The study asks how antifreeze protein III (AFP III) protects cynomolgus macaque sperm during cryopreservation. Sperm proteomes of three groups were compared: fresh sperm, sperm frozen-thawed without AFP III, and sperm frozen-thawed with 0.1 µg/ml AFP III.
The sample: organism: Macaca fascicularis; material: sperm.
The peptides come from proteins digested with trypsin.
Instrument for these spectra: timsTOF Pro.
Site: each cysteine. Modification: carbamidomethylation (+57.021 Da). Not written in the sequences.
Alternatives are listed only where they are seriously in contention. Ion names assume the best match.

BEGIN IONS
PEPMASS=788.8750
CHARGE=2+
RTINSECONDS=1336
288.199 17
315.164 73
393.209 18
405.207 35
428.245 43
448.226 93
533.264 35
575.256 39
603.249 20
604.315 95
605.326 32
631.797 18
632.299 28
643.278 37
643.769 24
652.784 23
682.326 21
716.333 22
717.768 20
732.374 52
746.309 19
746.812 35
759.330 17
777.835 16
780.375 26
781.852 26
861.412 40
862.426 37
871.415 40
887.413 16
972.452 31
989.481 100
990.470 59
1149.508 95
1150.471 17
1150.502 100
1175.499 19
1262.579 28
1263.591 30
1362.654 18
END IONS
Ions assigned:
- 288.199: y2 +IR
- 448.226: y3 +C
- 604.315: y5 +GV
- 732.374: y6 +Q
- 861.412: y7 +E
- 989.481: y8 +Q
- 1149.508: y9 +C
- 575.256: y9 2+
- 1262.579: y10 +L
- 631.797: y10 2+
- 315.164: b3 +SQV
- 428.245: b4 +L
- 716.333: b6 +CQ
- 972.452: y8-NH3
- 780.375: prec-NH3 2+
- 632.299: y10 2+ iso1
- 1150.502: y9 iso1
- 1263.591: y10 iso1
ID: SQVLCQEQGVCIR
Reliability: 99%
Mods: only the fixed ones
Elemental formula: C63H109N21O22S2
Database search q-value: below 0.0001
Precursor neutral mass: 1575.735 Da